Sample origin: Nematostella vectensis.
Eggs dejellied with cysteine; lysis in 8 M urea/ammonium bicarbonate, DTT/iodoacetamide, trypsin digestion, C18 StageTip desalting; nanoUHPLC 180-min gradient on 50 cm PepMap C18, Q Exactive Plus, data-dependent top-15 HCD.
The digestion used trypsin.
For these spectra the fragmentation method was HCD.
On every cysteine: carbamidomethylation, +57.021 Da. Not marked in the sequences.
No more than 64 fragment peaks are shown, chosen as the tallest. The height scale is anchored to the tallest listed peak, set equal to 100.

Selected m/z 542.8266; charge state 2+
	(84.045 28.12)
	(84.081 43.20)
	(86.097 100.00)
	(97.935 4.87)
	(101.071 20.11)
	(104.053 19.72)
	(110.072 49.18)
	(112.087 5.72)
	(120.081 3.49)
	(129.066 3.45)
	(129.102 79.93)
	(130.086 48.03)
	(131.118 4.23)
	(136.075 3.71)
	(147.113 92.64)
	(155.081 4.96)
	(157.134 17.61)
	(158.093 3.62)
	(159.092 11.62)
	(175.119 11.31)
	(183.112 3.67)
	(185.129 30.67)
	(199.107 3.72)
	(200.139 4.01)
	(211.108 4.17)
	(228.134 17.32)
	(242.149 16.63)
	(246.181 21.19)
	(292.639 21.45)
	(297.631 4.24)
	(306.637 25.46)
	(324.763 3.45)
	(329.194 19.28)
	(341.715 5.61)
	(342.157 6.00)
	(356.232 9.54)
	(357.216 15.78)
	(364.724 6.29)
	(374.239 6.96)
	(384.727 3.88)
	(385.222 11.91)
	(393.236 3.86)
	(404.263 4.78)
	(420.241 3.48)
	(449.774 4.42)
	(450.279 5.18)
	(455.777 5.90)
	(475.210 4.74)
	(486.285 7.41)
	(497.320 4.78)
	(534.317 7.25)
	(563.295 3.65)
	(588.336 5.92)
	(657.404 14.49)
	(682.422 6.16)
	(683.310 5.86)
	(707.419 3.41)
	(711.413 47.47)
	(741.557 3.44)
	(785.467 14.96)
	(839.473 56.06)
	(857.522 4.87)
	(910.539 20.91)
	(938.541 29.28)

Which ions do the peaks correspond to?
{"84.05": "immonium Q-NH3", "84.08": "immonium K-NH3", "86.10": "immonium L/I", "101.07": "immonium Q", "112.09": "immonium R-NH3", "129.10": "y1-H2O+", "130.09": "y1-NH3+", "147.11": "y1+", "200.14": "a2+", "211.11": "b2-NH3+", "228.13": "b2+", "246.18": "y2+", "356.23": "y3-H2O+", "357.22": "y3-NH3+", "374.24": "y3+", "420.24": "b7++", "486.29": "y8++", "497.32": "b4+", "534.32": "prec-NH3++", "588.34": "y5+", "711.41": "b6+", "839.47": "b7+", "857.52": "y7+", "938.54": "b8+"}

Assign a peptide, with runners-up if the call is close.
{"LNLRVDQVK": "99%"}